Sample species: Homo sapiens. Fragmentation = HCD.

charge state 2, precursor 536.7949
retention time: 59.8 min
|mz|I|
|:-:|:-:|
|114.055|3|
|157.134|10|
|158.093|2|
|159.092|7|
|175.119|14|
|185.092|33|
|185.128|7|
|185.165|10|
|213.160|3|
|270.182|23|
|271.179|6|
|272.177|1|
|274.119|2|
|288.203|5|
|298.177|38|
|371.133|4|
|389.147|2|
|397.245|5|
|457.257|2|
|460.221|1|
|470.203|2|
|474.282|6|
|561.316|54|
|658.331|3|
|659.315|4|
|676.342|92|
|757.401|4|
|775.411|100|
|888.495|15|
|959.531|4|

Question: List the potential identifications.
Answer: [+42.0106]-AALVDSWLR
Estimated confidence: confident

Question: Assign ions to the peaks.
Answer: y6 = 775.411; y5 = 676.342; y4 = 561.316; b3 = 298.177; b2 = 185.092; a3 = 270.182; y7 = 888.495; y1 = 175.119; int. AL-CO = 157.134; int. LV-CO = 185.165; int. AL = 185.128; immonium W = 159.092; y2-NH3 = 271.179; y3 = 474.282; b4 = 397.245; y2 = 288.203; y8 = 959.531; y6-H2O = 757.401; int. DSW-H2O = 371.133; y5-NH3 = 659.315; y5-H2O = 658.331; int. LV = 213.160; b1 = 114.055; int. SW = 274.119; y3-NH3 = 457.257; int. DSW = 389.147; y1-NH3 = 158.093